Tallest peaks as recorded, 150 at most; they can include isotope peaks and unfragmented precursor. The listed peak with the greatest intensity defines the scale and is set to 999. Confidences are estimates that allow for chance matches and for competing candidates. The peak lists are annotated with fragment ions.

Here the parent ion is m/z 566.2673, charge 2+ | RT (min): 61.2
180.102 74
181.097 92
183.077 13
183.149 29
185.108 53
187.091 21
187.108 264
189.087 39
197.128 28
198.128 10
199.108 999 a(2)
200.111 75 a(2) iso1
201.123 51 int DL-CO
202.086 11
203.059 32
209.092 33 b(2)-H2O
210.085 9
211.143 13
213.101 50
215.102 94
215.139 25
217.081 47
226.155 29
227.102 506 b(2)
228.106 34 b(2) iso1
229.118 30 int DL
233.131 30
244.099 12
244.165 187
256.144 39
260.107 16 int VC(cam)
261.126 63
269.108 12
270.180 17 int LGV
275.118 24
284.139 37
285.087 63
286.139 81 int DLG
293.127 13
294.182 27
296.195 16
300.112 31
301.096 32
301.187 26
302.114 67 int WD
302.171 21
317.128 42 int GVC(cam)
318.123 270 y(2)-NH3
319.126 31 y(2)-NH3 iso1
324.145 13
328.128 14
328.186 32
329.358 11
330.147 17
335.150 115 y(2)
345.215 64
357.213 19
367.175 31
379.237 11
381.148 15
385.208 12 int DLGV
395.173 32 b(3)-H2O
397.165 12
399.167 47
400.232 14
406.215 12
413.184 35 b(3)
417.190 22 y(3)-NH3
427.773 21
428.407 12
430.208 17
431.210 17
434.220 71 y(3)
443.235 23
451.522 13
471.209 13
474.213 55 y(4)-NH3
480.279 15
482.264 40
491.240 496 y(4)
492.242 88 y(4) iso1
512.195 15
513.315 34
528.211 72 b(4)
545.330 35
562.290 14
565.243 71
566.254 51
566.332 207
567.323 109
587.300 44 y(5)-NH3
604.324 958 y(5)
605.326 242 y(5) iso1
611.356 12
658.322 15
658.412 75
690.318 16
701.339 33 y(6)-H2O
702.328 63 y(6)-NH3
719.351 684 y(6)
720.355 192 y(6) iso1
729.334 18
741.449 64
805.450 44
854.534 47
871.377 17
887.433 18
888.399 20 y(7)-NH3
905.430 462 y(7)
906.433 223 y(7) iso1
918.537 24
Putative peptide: (+26)-EAWDLGVC(cam)R (probable, 90%)
Mods: an acetaldehyde adduct on the N-terminus and carbamidomethylation on C8 | Error: +1.9 ppm | Bonds covered: 6 of 8 | Taxon: Homo sapiens | Precursor neutral mass: 1130.520 Da

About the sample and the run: The digest was prepared with trypsin. Precursors were fragmented using HCD; instrument: Q Exactive.